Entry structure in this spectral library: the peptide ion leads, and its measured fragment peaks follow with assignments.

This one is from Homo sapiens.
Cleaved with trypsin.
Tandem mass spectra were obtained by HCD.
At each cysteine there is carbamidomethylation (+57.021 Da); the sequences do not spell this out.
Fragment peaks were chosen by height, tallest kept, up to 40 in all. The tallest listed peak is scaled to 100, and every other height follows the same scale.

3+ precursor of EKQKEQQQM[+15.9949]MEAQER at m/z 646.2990
763.338 100 <y6>
129.102 92
632.298 90 <y5>
503.256 73 <y4>
240.134 70 <b2-H2O>
640.629 63 <prec-NH3^3>
910.368 54 <y7>
640.294 44 <prec-H2O^3>
846.376 42 <y7-CH4SO>
618.961 33
831.369 30 <y13-H2O^2>
744.347 28 <b12-H2O^2>
449.745 27
799.861 26
831.859 24 <y13-NH3^2>
840.869 24
175.118 23 <y1>
386.201 22 <b3>
432.223 22 <y3>
634.953 20
840.384 20 <y13^2>
823.352 20
1038.420 19 <y8>
613.286 18
102.055 17 <a1>
101.071 17 <immonium Q>
911.386 17
625.288 16
368.187 16 <b3-H2O>
624.963 16 <prec-CH4SO^3>
570.252 16
675.282 14
555.768 14
776.353 14 <y12^2>
914.035 13
640.954 13
744.868 13
514.768 13
496.743 13
628.953 13
Conf.: fairly high